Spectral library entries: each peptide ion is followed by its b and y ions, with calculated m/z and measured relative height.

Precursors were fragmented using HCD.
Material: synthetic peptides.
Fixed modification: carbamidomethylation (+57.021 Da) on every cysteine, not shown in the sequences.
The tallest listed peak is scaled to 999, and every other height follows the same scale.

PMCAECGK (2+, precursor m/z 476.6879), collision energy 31
<peaks>
147.113 <185> = y1+
204.134 <81> = y2+
229.101 <230> = b2+
362.641 <14> = y6++
364.165 <304> = y3+
389.131 <105> = b3+
428.162 <55> = y7++
460.168 <42> = b4+
493.208 <121> = y4+
564.245 <257> = y5+
589.211 <37> = b5+
724.275 <999> = y6+
855.316 <720> = y7+
</peaks>

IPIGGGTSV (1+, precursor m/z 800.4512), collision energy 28
<peaks>
205.118 <40> = y2+
211.144 <310> = b2+
306.166 <21> = y3+
324.228 <107> = b3+
363.187 <12> = y4+
381.250 <166> = b4+
420.209 <25> = y5+
438.271 <108> = b5+
477.230 <340> = y6+
495.293 <139> = b6+
590.314 <93> = y7+
596.340 <219> = b7+
683.372 <145> = b8+
687.367 <999> = y8+
</peaks>

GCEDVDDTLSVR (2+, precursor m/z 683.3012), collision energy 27
<peaks>
175.119 <110> = y1+
218.059 <675> = b2+
274.187 <65> = y2+
347.102 <159> = b3+
361.219 <261> = y3+
452.740 <3> = y8++
462.129 <237> = b4+
474.303 <116> = y4+
561.197 <149> = b5+
574.775 <21> = y10++
575.351 <205> = y5+
654.790 <60> = y11++
676.224 <30> = b6+
690.378 <264> = y6+
791.251 <12> = b7+
805.405 <999> = y7+
892.299 <14> = b8+
904.473 <353> = y8+
1005.383 <10> = b9+
1019.500 <525> = y9+
1092.415 <3> = b10+
1148.543 <555> = y10+
</peaks>

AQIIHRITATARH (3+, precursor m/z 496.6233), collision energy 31
<peaks>
156.077 <57> = y1+
200.103 <450> = b2+
242.635 <5> = y4++
278.154 <7> = y5++
312.178 <4> = y2+
313.187 <106> = b3+
360.219 <48> = b6++
383.215 <11> = y3+
416.761 <18> = b7++
426.271 <8> = b4+
463.270 <179> = y8++
484.263 <33> = y4+
502.804 <8> = b9++
531.799 <374> = y9++
555.300 <47> = y5+
563.330 <10> = b5+
588.341 <639> = y10++
588.846 <407> = b11++
644.883 <999> = y11++
656.347 <56> = y6+
666.897 <14> = b12++
708.913 <36> = y12++
719.431 <7> = b6+
769.432 <23> = y7+
</peaks>

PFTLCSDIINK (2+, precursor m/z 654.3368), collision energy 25
<peaks>
147.113 <192> = y1+
245.128 <833> = b2+
261.156 <479> = y2+
346.176 <539> = b3+
374.240 <184> = y3+
459.260 <145> = b4+
487.324 <165> = y4+
532.276 <40> = y9++
602.351 <66> = y5+
605.810 <88> = y10++
619.291 <101> = b5+
689.383 <257> = y6+
706.323 <36> = b6+
821.350 <158> = b7+
849.413 <552> = y7+
934.434 <179> = b8+
962.498 <348> = y8+
1047.518 <146> = b9+
1063.545 <999> = y9+
1161.561 <38> = b10+
1210.614 <235> = y10+
</peaks>

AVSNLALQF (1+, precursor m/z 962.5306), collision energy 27
<peaks>
166.086 <8> = y1+
171.113 <72> = b2+
258.145 <32> = b3+
294.145 <250> = y2+
372.188 <237> = b4+
407.229 <154> = y3+
478.266 <66> = y4+
485.272 <874> = b5+
556.309 <999> = b6+
591.350 <58> = y5+
669.393 <593> = b7+
705.393 <18> = y6+
792.425 <23> = y7+
797.452 <219> = b8+
</peaks>

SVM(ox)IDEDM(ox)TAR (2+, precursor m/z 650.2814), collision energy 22
<peaks>
175.119 <29> = y1+
187.108 <96> = b2+
246.156 <24> = y2+
334.143 <351> = b3+
347.204 <27> = y3+
447.227 <84> = b4+
483.713 <2> = y8++
494.239 <25> = y4+
557.231 <999> = y9++
562.254 <43> = b5+
606.765 <32> = y10++
609.266 <83> = y5+
691.297 <16> = b6+
738.309 <96> = y6+
806.324 <8> = b7+
853.336 <370> = y7+
953.359 <5> = b8+
966.420 <323> = y8+
1054.407 <5> = b9+
1113.455 <151> = y9+
1125.444 <5> = b10+
</peaks>

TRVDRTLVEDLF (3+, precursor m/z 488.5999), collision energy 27
<peaks>
166.086 <264> = y1+
279.170 <10> = y2+
421.746 <7> = b7++
471.280 <31> = b8++
472.251 <8> = b4+
535.801 <40> = b9++
593.315 <999> = b10++
628.353 <7> = b5+
649.857 <523> = b11++
</peaks>

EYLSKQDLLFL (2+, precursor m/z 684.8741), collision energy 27
<peaks>
132.102 <76> = y1+
279.170 <999> = y2+
293.113 <193> = b2+
392.254 <34> = y3+
406.197 <39> = b3+
432.709 <10> = b7++
489.251 <83> = b8++
493.229 <16> = b4+
505.338 <5> = y4+
538.821 <6> = y9++
545.793 <69> = b9++
619.327 <16> = b10++
620.353 <5> = y10++
621.324 <17> = b5+
748.424 <6> = y6+
749.383 <27> = b6+
864.410 <71> = b7+
876.519 <45> = y7+
963.551 <163> = y8+
977.494 <324> = b8+
1076.635 <122> = y9+
1090.578 <626> = b9+
1237.646 <45> = b10+
</peaks>